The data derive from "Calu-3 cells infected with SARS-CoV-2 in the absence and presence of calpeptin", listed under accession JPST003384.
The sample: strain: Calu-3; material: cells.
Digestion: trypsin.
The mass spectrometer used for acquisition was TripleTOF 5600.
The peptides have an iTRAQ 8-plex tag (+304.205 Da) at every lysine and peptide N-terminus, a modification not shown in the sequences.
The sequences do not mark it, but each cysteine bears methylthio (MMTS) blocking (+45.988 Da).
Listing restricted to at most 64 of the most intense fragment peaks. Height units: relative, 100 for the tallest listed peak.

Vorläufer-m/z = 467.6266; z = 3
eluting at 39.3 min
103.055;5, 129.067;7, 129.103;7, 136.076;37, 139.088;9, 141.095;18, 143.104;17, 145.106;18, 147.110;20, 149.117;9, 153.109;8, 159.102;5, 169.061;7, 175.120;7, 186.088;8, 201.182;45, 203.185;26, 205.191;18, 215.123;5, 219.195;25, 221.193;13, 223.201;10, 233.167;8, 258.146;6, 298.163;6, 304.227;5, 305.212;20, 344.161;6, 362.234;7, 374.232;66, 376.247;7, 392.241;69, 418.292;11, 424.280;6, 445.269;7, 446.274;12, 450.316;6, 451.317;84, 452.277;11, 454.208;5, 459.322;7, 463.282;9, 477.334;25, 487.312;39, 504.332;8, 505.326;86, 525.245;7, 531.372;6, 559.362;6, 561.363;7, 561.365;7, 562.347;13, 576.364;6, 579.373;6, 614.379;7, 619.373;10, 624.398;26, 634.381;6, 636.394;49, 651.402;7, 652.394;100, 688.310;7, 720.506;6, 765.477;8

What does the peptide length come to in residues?
Residue count: 7.

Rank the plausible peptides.
SLFLGQK, probability 0.99

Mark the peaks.
m/z 186.088: int(GQ)
m/z 305.212: whole tag
m/z 392.241: b1+
m/z 451.317: y1+
m/z 477.334: a2+
m/z 487.312: b2-H2O+
m/z 505.326: b2+
m/z 561.363: y2-H2O+
m/z 562.347: y2-NH3+
m/z 579.373: y2+
m/z 619.373: y3-NH3+
m/z 624.398: a3+
m/z 634.381: b3-H2O+
m/z 636.394: y3+
m/z 652.394: b3+
m/z 765.477: b4+

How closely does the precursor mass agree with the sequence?
The calculated value is m/z 467.6289, and the resulting error is -4.9 ppm.

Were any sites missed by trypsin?
No.

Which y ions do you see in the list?
y1, y2 and y3.

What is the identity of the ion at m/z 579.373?
The m/z 579.373 peak is y2+, meaning the last 2 residues (QK), charge 1+.